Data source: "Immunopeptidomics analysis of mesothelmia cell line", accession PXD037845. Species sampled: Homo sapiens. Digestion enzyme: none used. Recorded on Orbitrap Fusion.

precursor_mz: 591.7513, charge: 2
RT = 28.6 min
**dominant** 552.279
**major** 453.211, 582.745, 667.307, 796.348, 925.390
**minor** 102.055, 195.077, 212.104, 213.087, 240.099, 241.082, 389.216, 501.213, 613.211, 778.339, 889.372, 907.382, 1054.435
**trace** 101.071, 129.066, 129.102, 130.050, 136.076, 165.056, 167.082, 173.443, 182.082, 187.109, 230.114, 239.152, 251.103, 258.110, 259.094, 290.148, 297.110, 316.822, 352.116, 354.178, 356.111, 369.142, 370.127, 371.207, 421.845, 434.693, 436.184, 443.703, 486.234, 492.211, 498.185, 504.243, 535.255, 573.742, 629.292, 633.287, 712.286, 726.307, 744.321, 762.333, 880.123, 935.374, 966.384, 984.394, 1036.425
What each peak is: 182.08 (y1), 297.11 (y2), 453.21 (y3), 552.28 (y4), 667.31 (y5), 796.35 (y6), 925.39 (y7), 1054.44 (y8), 258.11 (b2), 443.70 (b7^2), 501.21 (b8^2), 436.18 (y3-NH3), 535.26 (y4-NH3), 778.34 (y6-H2O), 907.38 (y7-H2O), 1036.43 (y8-H2O), 240.10 (b2-H2O), 241.08 (b2-NH3), 369.14 (b3-H2O), 370.13 (b3-NH3), 498.19 (b4-H2O), 613.21 (b5-H2O), 712.29 (b6-H2O), 434.69 (b7-H2O^2), 984.39 (b8-NH3), 492.21 (b8-H2O^2), 101.07 (a1), 230.11 (a2), 582.75 (parent-H2O^2), 259.09 (int EE), 371.21 (int DVR), 486.23 (int DVRD), 102.06 (imm E), 136.08 (imm Y)
Top hit: QEEEDVRDY (prob. 0.99)
Mods: none
Monoisotopic mass: 1181.4837 Da
Cleavages seen: 8 of 8
Organism: Homo sapiens
Observed mass: 1181.488 Da